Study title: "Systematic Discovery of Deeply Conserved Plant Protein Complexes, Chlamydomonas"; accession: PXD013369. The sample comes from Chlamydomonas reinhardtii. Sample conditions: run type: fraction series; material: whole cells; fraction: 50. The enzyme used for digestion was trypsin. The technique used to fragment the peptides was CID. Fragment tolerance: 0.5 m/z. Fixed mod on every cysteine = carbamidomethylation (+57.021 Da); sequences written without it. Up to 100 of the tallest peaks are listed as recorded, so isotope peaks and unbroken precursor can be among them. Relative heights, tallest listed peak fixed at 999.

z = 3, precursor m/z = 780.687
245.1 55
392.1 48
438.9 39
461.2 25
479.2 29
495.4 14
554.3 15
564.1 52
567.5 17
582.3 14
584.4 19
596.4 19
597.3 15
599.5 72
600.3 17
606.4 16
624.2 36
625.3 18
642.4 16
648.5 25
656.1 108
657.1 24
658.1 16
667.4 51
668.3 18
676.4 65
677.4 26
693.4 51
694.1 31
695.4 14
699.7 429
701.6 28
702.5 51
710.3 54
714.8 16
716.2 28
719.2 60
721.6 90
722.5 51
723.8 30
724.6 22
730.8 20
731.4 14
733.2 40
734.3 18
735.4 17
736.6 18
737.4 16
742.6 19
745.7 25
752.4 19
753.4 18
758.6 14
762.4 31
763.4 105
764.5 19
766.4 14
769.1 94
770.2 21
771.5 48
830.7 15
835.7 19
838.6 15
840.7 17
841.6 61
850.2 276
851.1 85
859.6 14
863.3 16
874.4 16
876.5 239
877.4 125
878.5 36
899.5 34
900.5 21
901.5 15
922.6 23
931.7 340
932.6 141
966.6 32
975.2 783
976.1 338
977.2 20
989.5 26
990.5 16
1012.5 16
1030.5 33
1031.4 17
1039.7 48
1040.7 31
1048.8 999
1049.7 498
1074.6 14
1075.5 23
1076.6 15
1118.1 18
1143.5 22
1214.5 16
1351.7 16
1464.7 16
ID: DEFSYQEMIAHIPMCALER, probability 99%
PTMs: only the fixed ones | Chemical formula: C101H154N26O32S3 | Cleavages seen: 10 of 18 | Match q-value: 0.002 | From protein: spermidine synthase (CHLRE_12g558450v5, A8JGX0) | Taxon: Chlamydomonas reinhardtii | Precursor neutral mass: 2339.039 Da
Peaks accounted for: 245.1 (b(2)), 392.1 (b(3)), 438.9 (y(7)(2+)), 461.2 (b(4)-H2O), 479.2 (b(4)), 624.2 (b(5)-H2O), 625.3 (b(5)-H2O isotope), 648.5 (y(5)), 656.1 (y(11)(2+)), 676.4 (b(11)(2+)), 699.7 (y(17)(3+)), 721.6 (y(12)(2+)), 762.4 (y(6)-NH3), 850.2 (y(14)(2+)), 876.5 (y(7)), 877.4 (y(7) isotope), 899.5 (b(7)), 900.5 (b(7) isotope), 931.7 (y(15)(2+)), 975.2 (y(16)(2+)), 989.5 (y(8)), 990.5 (y(8) isotope), 1030.5 (b(8)), 1031.4 (b(8) isotope), 1048.8 (y(17)(2+)), 1143.5 (b(9))